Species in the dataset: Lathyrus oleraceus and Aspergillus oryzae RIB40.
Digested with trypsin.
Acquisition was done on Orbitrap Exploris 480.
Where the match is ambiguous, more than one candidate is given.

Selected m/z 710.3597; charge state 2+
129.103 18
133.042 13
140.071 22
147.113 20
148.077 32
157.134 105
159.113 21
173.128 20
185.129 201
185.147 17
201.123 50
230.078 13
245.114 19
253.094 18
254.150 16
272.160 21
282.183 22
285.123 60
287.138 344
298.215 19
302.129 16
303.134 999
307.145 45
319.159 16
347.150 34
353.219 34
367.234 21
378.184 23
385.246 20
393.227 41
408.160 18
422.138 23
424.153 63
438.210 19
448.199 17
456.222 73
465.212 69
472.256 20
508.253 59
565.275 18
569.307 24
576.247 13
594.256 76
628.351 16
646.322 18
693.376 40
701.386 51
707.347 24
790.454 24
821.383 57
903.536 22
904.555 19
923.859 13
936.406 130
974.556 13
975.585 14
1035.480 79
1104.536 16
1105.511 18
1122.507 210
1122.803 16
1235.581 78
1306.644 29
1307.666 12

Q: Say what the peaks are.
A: 129.103 [y1-H2O], 133.042 [C(cam) immonium], 147.113 [y1], 157.134 [a2], 185.129 [b2], 254.150 [int. AIS-H2O], 272.160 [int. AIS], 298.215 [b3], 307.145 [y2], 367.234 [b4-H2O], 378.184 [y3], 385.246 [b4], 465.212 [y4], 576.247 [y5-H2O], 594.256 [y5], 707.347 [y6], 821.383 [y7], 936.406 [y8], 1035.480 [y9], 1122.507 [y10], 1235.581 [y11], 1306.644 [y12]

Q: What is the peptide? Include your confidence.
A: {"IAISVDNIESAC[Carbamidomethyl]K": "99%"}

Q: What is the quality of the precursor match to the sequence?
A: Calc. m/z 710.3610, error -1.9 ppm.